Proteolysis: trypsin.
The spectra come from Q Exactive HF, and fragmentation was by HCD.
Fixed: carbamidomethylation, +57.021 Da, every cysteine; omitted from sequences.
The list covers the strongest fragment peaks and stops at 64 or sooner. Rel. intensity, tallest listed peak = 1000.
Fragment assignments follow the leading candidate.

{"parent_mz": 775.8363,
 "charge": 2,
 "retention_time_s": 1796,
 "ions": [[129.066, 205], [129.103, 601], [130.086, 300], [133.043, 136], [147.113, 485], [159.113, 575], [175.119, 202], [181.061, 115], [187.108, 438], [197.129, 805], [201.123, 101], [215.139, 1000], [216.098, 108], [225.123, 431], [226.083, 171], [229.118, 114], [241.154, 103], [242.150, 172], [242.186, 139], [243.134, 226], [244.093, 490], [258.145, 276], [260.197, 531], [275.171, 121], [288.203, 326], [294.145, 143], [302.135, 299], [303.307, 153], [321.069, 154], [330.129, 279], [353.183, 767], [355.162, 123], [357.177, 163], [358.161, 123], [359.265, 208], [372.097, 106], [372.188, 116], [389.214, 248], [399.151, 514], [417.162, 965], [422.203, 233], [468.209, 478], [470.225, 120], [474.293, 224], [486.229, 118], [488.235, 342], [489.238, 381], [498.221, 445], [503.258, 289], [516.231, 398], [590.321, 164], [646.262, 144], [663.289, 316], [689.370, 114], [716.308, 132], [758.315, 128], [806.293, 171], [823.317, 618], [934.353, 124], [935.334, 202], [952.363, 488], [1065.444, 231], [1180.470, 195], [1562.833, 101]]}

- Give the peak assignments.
  147.113: y1
275.171: y2
389.214: y3
503.258: y4
663.289: y5
823.317: y6
952.363: y7
1065.444: y8
1180.470: y9
243.134: b2
129.103: y1-H2O
130.086: y1-NH3
258.145: y2-NH3
372.188: y3-NH3
646.262: y5-NH3
806.293: y6-NH3
934.353: y7-H2O
935.334: y7-NH3
225.123: b2-H2O
353.183: b3-H2O
468.209: b4-H2O
215.139: a2
357.177: LQD internal
358.161: DLE internal
133.043: C(cam) immonium

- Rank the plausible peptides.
  - ELQDLECCNNQK - high

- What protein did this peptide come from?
  Cilia- and flagella-associated protein 57 (Cfap57, Q9D180), residues 775 to 786.

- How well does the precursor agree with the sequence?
  Expected m/z 775.8323; deviation +5.1 ppm.

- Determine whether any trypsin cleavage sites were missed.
  There are none.

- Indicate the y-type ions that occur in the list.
  y1, y2, y3, y4, y5, y6, y7, y8 and y9.